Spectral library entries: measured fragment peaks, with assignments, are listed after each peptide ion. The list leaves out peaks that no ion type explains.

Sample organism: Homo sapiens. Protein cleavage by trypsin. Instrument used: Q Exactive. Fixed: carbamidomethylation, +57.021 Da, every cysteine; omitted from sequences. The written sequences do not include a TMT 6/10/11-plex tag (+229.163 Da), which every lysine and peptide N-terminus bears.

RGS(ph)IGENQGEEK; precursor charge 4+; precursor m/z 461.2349
112.087:47 [R-NH3 immonium]
159.076:99 [internal GE-CO]
169.060:68 [internal GE-H2O]
187.071:183 [internal GE]
222.150:99 [b2++]
230.170:530 [cleaved tag]
244.157:107 [y2-H2O++]
256.660:935 [b3-H3PO4++]
283.103:81 [internal GEN-H2O]
301.114:52 [internal GEN]
305.648:212 [b3++]
313.202:437 [b4-H3PO4++]
341.713:466 [b5-H3PO4++]
376.275:999 [y1]
390.701:391 [b5++]
406.234:366 [b6-H3PO4++]
426.265:46 [b2-NH3]
443.291:70 [b2]
455.222:399 [b6++]
463.255:584 [b7-H3PO4++]
487.307:491 [y2-H2O]
503.241:51 [b7-H2O++]
503.731:94 [b7-NH3++]
505.317:942 [y2]
512.244:400 [b7++]
512.312:155 [b3-H3PO4]
527.284:96 [b8-H3PO4++]
555.795:98 [b9-H3PO4++]
616.351:96 [y3-H2O]
625.399:44 [b4-H3PO4]
634.360:232 [y3]
691.382:190 [y4]
811.465:50 [b6-H3PO4]
How sure: near certain